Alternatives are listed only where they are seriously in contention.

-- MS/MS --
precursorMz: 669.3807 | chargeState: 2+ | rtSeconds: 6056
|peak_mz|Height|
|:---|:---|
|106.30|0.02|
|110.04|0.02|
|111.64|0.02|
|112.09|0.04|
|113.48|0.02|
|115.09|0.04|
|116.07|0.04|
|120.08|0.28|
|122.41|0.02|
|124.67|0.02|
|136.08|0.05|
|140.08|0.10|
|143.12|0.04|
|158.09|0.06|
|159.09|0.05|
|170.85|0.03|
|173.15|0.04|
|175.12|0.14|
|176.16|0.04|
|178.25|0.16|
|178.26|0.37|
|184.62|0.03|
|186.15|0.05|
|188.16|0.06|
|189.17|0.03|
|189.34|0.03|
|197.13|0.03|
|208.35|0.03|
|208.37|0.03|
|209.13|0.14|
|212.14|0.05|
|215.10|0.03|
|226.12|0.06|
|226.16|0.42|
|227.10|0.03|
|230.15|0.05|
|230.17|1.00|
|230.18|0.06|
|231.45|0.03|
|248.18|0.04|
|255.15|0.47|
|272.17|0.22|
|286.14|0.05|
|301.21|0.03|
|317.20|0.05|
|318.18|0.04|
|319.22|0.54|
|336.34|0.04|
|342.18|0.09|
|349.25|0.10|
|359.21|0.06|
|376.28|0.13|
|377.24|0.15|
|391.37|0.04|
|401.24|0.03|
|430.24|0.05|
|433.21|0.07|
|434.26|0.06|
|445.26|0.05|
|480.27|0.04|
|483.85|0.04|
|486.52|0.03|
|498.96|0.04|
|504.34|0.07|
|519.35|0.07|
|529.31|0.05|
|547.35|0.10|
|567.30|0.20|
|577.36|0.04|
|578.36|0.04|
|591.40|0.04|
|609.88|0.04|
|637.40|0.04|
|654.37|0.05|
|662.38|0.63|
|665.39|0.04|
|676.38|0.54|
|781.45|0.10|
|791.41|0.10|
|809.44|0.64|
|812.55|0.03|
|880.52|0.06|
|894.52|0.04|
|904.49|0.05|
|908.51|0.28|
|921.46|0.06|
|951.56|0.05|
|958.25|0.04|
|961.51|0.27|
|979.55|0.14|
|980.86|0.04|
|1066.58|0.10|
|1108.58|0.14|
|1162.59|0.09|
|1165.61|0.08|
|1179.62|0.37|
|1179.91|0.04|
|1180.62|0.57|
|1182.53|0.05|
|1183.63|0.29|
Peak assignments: 112.09: immonium R-NH3, 120.08: immonium F, 158.09: y1-NH3, 175.12: y1, 230.17: tag ion, 255.15: y2-NH3, 272.17: y2, 286.14: internal GLD, 318.18: internal FVA, 342.18: y3-NH3, 349.25: a1, 359.21: y3, 377.24: b1, 430.24: y4, 433.21: internal GLDF, 434.26: b2, 519.35: a3, 529.31: y5, 547.35: b3, 662.38: b4, 676.38: y6, 781.45: a5, 791.41: y7, 809.44: b5, 880.52: a6, 904.49: y8, 908.51: b6, 951.56: a7, 961.51: y9, 979.55: b7, 1066.58: b8
Ranking:
1) [+229.1629]-FGLDFVASPR, probability 99%
Calculated mass: 1336.7342 Da
Error: +9.4 ppm
Matched intensity: 51%
Backbone bonds with an ion: 9 of 9
Protein: NADH ubiquinone oxidoreductase 20 kDa subunit (Dhaf_4283, B8FUL8)
Protein positions: 63-72
Observed mass: 1336.747 Da

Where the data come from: The origin of the sample is Desulfitobacterium hafniense DCB-2. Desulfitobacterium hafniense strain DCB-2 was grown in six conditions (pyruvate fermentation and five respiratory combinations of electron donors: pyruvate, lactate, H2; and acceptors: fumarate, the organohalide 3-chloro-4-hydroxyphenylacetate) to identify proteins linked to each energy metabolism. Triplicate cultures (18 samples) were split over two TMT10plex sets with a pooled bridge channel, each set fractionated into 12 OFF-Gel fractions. The sample: strain: DCB-2; material: cells; extract: OFF-Gel peptide fraction; fraction: 06. Proteins were proteolysed with trypsin. Spectra were acquired by HCD fragmentation; the instrument was Orbitrap Fusion Lumos.